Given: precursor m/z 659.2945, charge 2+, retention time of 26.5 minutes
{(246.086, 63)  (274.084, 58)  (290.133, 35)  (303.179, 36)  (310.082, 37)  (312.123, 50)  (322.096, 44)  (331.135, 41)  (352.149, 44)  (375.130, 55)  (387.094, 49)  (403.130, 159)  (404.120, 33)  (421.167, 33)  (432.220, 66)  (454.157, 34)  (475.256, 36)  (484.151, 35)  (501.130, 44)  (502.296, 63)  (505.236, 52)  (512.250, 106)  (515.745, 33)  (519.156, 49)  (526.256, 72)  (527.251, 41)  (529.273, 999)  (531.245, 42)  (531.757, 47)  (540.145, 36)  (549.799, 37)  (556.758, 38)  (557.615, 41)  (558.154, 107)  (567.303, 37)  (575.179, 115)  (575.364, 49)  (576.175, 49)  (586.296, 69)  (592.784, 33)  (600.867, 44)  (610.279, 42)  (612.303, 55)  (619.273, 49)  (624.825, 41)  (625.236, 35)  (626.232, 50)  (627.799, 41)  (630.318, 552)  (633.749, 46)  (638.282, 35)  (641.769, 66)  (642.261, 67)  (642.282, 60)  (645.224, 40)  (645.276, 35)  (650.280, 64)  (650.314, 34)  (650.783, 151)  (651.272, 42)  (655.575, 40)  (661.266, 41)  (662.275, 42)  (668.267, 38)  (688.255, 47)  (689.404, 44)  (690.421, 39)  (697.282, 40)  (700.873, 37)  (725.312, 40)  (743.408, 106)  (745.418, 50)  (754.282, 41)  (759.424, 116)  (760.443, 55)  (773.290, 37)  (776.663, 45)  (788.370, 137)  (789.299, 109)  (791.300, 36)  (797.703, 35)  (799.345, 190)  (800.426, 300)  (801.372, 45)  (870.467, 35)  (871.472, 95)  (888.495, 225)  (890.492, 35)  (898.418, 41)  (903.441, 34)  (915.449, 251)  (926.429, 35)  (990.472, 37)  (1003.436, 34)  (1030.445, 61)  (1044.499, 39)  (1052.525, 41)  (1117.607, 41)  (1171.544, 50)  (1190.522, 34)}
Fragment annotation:
303.179: y2
432.220: y3
529.273: y4
630.318: y5
743.408: y6
800.426: y7
915.449: y8
1044.499: y9
274.084: b2
403.130: b3
575.179: b5
688.255: b6
789.299: b7
512.250: y4-NH3
612.303: y5-H2O
898.418: y8-NH3
501.130: b4-NH3
558.154: b5-NH3
375.130: a3
650.280: precursor-H2O++
650.783: precursor-NH3++
Top hit: [Formyl]-MNEDGLTPEQR
Match probability: 0.90
Chemical formula: C52H84N16O22S
Calculated monoisotopic mass: 1316.5667 Da
Error: +5.9 ppm
Explained intensity: 47%
Source protein: Visinin-like protein 1 (VSNL1, P62760)
Protein positions: 140-150
Protein's organism: Homo sapiens

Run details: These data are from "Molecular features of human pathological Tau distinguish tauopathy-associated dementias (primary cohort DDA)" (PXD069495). The sample is from Homo sapiens. Sample details: material: cerebral cortex; clinical group: chronic traumatic encephalopathy; extract: sarkosyl-insoluble fraction. Protease used: trypsin. These spectra were measured on timsTOF Pro.